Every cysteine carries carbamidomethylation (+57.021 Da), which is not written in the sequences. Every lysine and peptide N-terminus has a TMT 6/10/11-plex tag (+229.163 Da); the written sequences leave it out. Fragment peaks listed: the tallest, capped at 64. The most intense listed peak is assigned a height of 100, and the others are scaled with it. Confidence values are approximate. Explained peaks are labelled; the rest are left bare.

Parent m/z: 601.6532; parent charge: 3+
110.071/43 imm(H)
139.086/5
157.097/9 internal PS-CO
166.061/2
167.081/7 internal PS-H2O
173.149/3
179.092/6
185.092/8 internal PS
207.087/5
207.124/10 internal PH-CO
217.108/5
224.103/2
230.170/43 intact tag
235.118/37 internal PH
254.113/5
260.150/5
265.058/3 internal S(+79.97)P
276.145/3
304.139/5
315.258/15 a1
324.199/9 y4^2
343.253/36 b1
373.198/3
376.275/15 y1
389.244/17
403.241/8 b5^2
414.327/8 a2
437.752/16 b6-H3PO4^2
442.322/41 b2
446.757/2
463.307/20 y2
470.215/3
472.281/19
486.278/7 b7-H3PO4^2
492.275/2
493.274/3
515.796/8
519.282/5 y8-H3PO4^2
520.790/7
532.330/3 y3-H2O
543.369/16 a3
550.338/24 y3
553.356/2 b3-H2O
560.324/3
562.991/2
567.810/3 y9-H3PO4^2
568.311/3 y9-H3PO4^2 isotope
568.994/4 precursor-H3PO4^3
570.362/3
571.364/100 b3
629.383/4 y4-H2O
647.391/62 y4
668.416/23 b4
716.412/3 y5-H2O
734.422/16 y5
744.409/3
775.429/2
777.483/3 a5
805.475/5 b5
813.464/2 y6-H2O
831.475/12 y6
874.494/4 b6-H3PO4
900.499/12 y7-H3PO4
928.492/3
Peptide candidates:
1. LVEPHS(+79.97)PSPSSK (0.99)
Modified residues: phosphorylation on S6
Elemental formula: C71[13C]8H130N17[15N]2O26P
Precursor mass error: -0.2 ppm
Matched intensity: 84%
Backbone bonds with an ion: 11 of 11
Protein's organism: Homo sapiens
Order not shown by the fragments: none

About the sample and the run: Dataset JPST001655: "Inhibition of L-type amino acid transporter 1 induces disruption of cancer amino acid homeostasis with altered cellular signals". The sample is from Homo sapiens. The digest was prepared with trypsin. Instrument used: Q Exactive.